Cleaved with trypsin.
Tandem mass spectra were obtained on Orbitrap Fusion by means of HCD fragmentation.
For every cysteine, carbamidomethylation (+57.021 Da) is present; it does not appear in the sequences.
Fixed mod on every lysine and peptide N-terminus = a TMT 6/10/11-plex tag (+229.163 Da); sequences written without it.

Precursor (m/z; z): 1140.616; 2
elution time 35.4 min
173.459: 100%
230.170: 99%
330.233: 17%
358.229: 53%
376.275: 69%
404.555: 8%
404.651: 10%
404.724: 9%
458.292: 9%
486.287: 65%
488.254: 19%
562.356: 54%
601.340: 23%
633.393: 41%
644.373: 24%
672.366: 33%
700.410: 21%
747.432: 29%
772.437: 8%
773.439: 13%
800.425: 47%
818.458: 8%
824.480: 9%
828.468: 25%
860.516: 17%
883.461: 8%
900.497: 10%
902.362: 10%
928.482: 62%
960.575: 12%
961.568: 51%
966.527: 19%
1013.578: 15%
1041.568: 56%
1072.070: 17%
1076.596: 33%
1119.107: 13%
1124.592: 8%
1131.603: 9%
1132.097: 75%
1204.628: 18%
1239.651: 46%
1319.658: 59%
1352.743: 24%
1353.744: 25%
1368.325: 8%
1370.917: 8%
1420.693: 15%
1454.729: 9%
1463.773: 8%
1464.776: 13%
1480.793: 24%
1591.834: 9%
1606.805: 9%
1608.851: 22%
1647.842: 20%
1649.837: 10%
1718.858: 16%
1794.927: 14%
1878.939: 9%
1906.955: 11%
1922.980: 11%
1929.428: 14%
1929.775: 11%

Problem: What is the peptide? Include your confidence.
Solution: QQWQQLYDTLNAWK (near certain)

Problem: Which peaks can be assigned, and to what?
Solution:
376.275: y1+
562.356: y2+
633.393: y3+
747.432: y4+
860.516: y5+
961.568: y6+
1076.596: y7+
1239.651: y8+
1352.743: y9+
1480.793: y10+
1608.851: y11+
1794.927: y12+
1922.980: y13+
358.229: b1+
486.287: b2+
672.366: b3+
800.425: b4+
928.482: b5+
1041.568: b6+
1204.628: b7+
1319.658: b8+
1420.693: b9+
1647.842: b11+
1718.858: b12+
1463.773: y10-NH3+
1591.834: y11-NH3+
330.233: a1+
458.292: a2+
644.373: a3+
1013.578: a6+
1131.603: precursor-H2O++
1132.097: precursor-NH3++
230.170: intact tag
1353.744: y9+ isotope
1464.776: y10-NH3+ isotope

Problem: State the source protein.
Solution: Eukaryotic translation initiation factor 3 subunit M (EIF3M, Q7L2H7), residues 345 to 358.